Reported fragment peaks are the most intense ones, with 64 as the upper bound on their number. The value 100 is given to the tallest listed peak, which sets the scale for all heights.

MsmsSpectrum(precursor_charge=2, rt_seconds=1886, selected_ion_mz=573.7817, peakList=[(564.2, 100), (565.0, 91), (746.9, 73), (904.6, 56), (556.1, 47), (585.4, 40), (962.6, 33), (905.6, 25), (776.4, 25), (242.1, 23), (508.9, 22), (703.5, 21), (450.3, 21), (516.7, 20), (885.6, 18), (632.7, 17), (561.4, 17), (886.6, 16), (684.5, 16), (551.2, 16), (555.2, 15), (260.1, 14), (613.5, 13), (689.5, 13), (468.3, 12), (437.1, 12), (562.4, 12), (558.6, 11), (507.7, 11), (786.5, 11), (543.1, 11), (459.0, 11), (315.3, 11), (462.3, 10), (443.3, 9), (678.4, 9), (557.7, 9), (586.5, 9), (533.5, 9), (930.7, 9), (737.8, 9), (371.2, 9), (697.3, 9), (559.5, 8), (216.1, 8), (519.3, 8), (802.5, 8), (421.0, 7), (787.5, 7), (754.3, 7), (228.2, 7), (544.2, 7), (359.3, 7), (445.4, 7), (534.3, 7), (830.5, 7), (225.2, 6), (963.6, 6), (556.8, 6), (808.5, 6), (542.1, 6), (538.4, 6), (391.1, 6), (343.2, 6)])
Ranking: {"ALGEYYFQR": "99%"}
Molecular formula: C54H75N13O15
Matched intensity: 14%
Bonds covered: 6 of 8
Protein's organism: Trypanosoma brucei
Measured neutral mass: 1145.549 Da
What each peak is: b3-NH3 225.2, b3 242.1, a4 343.2, b4 371.2, y3 450.3, y8^2 538.4, y4 613.5, b6 697.3, y5 776.4, y7 962.6, y7+i 963.6

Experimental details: Sampled organism(s): Trypanosoma brucei brucei TREU927. Protein cleavage by trypsin. For these measurements the instrument was LTQ Orbitrap Elite. Fragment tolerance: 0.5 m/z.